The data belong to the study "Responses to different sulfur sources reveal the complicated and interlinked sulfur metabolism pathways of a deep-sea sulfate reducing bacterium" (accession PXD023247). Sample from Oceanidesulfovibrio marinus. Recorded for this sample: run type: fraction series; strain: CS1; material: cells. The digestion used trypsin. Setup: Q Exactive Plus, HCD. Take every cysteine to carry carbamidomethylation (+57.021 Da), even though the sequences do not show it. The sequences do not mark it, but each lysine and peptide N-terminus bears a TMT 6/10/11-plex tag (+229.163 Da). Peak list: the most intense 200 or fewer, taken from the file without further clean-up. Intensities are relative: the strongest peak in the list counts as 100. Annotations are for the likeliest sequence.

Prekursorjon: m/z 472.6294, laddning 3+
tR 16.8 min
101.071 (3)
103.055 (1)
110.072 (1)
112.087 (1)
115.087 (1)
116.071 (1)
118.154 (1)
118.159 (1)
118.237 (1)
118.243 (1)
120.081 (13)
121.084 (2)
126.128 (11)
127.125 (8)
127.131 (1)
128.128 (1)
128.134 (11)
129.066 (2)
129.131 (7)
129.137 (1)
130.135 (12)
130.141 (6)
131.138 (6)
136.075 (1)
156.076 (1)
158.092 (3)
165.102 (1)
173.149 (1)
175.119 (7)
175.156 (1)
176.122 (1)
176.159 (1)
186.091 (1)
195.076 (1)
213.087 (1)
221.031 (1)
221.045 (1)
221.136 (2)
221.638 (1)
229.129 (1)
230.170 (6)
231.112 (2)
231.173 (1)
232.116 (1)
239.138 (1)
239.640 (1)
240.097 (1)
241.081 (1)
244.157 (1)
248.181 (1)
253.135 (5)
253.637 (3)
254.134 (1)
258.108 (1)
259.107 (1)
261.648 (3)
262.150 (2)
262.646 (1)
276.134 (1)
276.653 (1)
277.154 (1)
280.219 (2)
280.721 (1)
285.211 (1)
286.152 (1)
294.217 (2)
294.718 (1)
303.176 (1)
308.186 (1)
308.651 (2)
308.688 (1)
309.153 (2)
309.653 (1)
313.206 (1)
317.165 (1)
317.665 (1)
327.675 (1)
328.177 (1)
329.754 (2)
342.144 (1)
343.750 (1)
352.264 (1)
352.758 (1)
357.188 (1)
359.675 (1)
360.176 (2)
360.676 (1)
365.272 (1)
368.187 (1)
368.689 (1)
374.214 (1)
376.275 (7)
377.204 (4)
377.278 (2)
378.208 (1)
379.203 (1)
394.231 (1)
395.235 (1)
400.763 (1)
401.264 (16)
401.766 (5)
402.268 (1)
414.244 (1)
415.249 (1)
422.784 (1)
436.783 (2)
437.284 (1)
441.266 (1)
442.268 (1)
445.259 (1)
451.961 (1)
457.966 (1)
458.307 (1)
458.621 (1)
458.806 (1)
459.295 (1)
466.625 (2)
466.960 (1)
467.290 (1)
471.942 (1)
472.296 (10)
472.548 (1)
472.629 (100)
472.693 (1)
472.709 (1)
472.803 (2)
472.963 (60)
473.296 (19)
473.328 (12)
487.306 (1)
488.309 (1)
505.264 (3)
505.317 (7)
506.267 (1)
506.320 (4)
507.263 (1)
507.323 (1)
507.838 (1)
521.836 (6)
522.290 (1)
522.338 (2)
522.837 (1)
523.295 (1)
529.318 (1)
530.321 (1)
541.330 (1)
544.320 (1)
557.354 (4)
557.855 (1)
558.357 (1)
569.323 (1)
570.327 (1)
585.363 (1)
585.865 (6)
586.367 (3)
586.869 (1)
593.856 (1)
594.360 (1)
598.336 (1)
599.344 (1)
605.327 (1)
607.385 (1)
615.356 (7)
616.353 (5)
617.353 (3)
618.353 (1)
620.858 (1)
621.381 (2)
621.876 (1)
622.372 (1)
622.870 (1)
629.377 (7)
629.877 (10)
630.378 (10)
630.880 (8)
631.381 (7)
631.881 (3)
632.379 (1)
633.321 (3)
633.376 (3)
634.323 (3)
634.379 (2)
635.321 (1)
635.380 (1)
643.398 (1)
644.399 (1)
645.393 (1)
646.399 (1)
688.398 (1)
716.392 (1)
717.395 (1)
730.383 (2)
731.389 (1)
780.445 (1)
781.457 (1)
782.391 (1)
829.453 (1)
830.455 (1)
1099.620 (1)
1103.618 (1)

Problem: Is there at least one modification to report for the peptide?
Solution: No, none.

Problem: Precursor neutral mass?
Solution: Result 1414.866 Da; calc: (m/z − 1.00728) × 3.

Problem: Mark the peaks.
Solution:
472.629: precursor 3+
401.264: b3 2+
130.135: reporter
126.128: reporter
128.134: reporter
127.125: reporter
175.119: y1
615.356: y7
129.131: reporter
131.138: reporter
130.141: reporter
585.865: b8 2+
521.836: b6 2+
230.170: cleaved tag
401.766: b3 2+ isotope
557.354: b7 2+
158.092: y1-NH3
586.367: b8 2+ isotope
522.338: b6 2+ isotope
466.625: precursor-H2O 3+
294.217: b1 2+
436.783: b4 2+
621.381: b9 2+
730.383: y8
466.960: precursor-H2O 3+ isotope
557.855: b7 2+ isotope
374.214: y4
402.268: b3 2+ 2nd isotope
343.750: b2 2+
829.453: y9
286.152: y3-NH3
229.129: y2-NH3
544.320: y6
112.087: immonium R-NH3
357.188: y4-NH3
127.131: reporter
586.869: b8 2+ 2nd isotope
129.137: reporter
128.128: reporter
522.837: b6 2+ 2nd isotope
277.154: y9 3+
437.284: b4 2+ isotope
294.718: b1 2+ isotope
303.176: y3
258.108: int DAA
467.290: precursor-H2O 3+ 2nd isotope
598.336: y7-NH3
231.173: cleaved tag isotope
558.357: b7 2+ 2nd isotope
176.122: y1 isotope
830.455: y9 isotope
731.389: y8 isotope

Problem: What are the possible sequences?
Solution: KVDAAVAGAR
Assignment confidence: 0.99